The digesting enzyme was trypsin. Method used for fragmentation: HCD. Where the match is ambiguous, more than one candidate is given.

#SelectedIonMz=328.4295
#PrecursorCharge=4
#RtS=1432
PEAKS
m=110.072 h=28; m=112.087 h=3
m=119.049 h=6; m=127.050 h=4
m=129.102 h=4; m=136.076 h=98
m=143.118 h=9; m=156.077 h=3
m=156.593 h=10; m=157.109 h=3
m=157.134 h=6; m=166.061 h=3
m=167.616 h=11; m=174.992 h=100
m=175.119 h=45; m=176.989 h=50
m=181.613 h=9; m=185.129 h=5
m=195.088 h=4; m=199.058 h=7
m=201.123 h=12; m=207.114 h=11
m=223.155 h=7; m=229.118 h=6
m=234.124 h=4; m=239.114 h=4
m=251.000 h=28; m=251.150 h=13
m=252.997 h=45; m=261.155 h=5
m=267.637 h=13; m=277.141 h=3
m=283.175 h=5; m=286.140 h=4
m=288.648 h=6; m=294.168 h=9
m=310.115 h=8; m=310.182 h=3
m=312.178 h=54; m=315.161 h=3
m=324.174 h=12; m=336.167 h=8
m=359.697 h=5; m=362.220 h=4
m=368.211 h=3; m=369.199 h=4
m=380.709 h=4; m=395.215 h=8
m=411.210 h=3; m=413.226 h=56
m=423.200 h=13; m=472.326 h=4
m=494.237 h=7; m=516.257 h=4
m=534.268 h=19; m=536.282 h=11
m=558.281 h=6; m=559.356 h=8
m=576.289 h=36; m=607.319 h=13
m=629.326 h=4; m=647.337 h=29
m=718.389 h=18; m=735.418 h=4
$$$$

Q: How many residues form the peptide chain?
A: Residues: 11.

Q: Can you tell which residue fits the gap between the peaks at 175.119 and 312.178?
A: Peak-to-peak difference 137.059; matches histidine (H), residue mass 137.059.

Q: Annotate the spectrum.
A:
- 175.119: y1
- 312.178: y2
- 156.593: y2 2+
- 413.226: y3
- 207.114: y3 2+
- 576.289: y4
- 288.648: y4 2+
- 380.709: y6 2+
- 735.418: b7
- 368.211: b7 2+
- 157.109: y1-H2O
- 294.168: y2-H2O
- 395.215: y3-H2O
- 558.281: y4-H2O
- 315.161: y5-H2O 2+
- 362.220: b3-NH3
- 181.613: b3-NH3 2+
- 534.268: b5-NH3
- 267.637: b5-NH3 2+
- 718.389: b7-NH3
- 359.697: b7-NH3 2+
- 324.174: parent-NH3 4+
- 157.134: internal-LA-CO
- 185.129: internal-LA
- 195.088: internal-HG
- 201.123: internal-DL-CO
- 223.155: internal-LH-CO
- 229.118: internal-DL
- 239.114: internal-TH
- 251.150: internal-LH
- 286.140: internal-GDL
- 310.115: internal-HGD
- 423.200: internal-LHGD
- 110.072: imm(H)
- 112.087: imm(R-NH3)
- 136.076: imm(Y)

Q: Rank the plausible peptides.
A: {"KLHGDLAYTHR": "almost certain, 99%"}

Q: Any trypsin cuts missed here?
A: 1 missed, following K1.